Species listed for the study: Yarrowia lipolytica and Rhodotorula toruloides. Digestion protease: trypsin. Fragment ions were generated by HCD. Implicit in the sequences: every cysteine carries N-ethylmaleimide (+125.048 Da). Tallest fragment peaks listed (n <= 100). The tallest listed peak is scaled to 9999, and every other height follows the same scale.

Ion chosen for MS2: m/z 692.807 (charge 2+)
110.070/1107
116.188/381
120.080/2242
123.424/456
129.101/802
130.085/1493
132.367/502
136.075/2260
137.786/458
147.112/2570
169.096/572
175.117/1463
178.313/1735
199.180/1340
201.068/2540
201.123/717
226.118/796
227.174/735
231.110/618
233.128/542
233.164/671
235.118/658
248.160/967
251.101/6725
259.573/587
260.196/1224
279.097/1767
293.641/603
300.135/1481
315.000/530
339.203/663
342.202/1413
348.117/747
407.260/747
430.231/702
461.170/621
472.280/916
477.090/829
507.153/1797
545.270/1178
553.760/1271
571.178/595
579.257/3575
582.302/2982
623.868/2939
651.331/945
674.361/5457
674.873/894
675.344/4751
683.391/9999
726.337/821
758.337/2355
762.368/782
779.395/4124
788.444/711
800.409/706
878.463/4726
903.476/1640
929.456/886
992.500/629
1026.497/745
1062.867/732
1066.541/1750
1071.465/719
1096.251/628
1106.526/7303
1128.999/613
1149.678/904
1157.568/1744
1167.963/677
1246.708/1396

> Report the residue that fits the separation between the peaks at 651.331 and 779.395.
A residue mass of 128.059, that of glutamine (Q), matches the observed gap of 128.064.

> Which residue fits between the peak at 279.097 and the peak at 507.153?
Delta = 228.056; match: cysteine (C) with N-ethylmaleimide (residue mass 228.057).

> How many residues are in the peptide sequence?
The peptide has 10 residues.

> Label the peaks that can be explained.
147.112: y1 +K, 260.196: y2 +L, 407.260: y3 +F, 651.331: y5 +ED, 779.395: y6 +Q, 878.463: y7 +V, 1106.526: y8 +C, 553.760: y8++, 279.097: b2 +DY, 507.153: b3 +C, 129.101: y1-H2O, 130.085: y1-NH3, 762.368: y6-NH3, 251.101: a2, 120.080: imm(F), 136.075: imm(Y)

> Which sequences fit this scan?
DYCVQEDFLK
Reliability: confident
Competing matches: none

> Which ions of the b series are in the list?
b2 and b3.

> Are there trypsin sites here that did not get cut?
The peptide contains none.

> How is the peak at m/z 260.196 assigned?
Peak at m/z 260.196, assigned y2: the last 2 residues (LK), charge 1+.